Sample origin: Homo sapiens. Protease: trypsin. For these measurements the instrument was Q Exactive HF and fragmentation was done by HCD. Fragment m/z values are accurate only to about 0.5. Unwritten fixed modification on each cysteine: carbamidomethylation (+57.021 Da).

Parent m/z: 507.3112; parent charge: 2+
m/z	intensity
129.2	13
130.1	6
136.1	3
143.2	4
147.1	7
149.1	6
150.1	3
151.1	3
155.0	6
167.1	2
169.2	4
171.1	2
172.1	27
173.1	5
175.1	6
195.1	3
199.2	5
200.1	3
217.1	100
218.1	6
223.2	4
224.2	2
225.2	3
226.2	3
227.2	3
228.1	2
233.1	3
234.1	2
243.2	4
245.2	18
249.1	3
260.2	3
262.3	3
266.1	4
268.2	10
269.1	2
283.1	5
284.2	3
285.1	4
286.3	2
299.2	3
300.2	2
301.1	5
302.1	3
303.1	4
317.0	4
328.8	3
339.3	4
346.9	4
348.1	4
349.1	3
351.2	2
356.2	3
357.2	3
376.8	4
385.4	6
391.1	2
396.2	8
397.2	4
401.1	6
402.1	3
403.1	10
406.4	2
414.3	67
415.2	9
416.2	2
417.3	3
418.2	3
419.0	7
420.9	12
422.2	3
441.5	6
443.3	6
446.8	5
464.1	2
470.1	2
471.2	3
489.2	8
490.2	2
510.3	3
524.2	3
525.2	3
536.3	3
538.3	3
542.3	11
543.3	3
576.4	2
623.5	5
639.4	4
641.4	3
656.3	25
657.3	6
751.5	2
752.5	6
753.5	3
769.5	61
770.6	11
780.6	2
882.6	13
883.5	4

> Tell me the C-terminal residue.
The residue is lysine (K).

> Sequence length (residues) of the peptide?
9 residues in total.

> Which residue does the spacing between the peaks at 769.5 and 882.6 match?
With a residue mass of 113.1, leucine or isoleucine (L/I) matches the gap of 113.1.

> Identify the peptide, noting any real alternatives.
MILNKPGLK - 0.99

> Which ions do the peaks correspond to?
129.2 is y1-H2O; 147.1 is y1; 217.1 is a2; 243.2 is y2-NH3; 245.2 is b2; 260.2 is y2; 299.2 is y3-H2O; 414.3 is y4; 415.2 is y4 isotope; 542.3 is y5; 543.3 is y5 isotope; 656.3 is y6; 657.3 is y6 isotope; 752.5 is y7-NH3; 753.5 is y7-NH3 isotope; 769.5 is y7; 770.6 is y7 isotope; 882.6 is y8; 883.5 is y8 isotope

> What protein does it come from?
Aldo-keto reductase family 1 member C1 (AKR1C1, Q04828), residues 175 to 183 (other genes whose proteins hold it: 4).

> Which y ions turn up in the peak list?
y1, y2, y4, y5, y6, y7 and y8.